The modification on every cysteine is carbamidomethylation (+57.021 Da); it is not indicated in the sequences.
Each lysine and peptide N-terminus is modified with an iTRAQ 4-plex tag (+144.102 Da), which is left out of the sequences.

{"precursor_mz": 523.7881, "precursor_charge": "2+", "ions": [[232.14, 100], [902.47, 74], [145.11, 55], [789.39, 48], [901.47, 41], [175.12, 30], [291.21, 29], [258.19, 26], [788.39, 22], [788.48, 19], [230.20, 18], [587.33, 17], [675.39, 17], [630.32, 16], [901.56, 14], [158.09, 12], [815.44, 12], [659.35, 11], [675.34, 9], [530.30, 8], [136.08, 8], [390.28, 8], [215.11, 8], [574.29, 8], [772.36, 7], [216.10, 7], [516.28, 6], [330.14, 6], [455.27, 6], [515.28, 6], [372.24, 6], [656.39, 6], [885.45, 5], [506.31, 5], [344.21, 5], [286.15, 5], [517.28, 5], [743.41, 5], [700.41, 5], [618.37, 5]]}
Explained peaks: 175.12 [y1]; 232.14 [y2]; 574.29 [y5]; 675.34 [y6]; 789.39 [y7]; 258.19 [b1]; 372.24 [b2]; 587.33 [b4]; 700.41 [b5]; 815.44 [b6]; 158.09 [y1-17]; 215.11 [y2-17]; 330.14 [y3-17]; 772.36 [y7-17]; 455.27 [b3-18]; 230.20 [a1]; 515.28 [precursor-17^2]; 216.10 [int NT]; 145.11 [whole tag]
Sequences that fit:
#1 LNTNIDGR (confidence 99%)
Modifications: only the fixed ones
Monoisotopic mass: 1045.5638 Da
Mass error: -2.1 ppm
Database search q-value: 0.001
Peptide ends: one end was not made by the enzyme

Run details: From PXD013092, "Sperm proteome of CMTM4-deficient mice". The sample was prepared from Mus musculus. Peptides were produced with trypsin as the protease. The spectra were recorded on Q Exactive.